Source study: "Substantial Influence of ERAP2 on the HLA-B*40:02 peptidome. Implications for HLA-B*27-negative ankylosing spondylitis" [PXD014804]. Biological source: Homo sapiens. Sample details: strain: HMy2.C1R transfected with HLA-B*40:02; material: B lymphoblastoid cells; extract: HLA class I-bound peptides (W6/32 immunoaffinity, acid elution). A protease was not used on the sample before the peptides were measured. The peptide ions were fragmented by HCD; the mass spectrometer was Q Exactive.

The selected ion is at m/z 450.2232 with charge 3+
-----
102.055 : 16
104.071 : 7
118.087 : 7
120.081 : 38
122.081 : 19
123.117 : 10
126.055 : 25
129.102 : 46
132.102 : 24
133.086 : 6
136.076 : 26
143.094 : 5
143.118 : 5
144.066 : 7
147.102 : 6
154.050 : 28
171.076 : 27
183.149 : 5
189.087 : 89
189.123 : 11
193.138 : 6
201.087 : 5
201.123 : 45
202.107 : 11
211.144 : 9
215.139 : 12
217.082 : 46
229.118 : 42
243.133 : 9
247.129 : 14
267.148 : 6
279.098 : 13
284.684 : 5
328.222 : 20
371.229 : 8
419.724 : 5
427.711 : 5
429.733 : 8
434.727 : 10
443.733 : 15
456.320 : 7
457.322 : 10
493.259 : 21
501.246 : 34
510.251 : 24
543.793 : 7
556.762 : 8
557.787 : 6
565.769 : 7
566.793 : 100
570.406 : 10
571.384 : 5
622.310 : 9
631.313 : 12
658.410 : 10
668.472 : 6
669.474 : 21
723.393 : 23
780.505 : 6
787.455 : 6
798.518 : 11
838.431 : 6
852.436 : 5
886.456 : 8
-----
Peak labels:
mz,ion
132.102,y(1)+ +L
247.129,y(2)+ +D
419.724,y(7)++
493.259,y(8)++ +F
566.793,y(9)++ +F
631.313,y(10)++ +E
217.082,b(2)+ +SE
229.118,y(2)-H2O+
557.787,y(9)-H2O++
622.310,y(10)-H2O++
189.087,a(2)+
279.098,int(YD)
102.055,imm E
120.081,imm F
136.076,imm Y
Potential peptides: {"SEFFRSGKYDL": 0.99}
Calculated monoisotopic mass: 1347.6459 Da
Mass error: +1.4 ppm
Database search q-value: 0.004
Taxon: Homo sapiens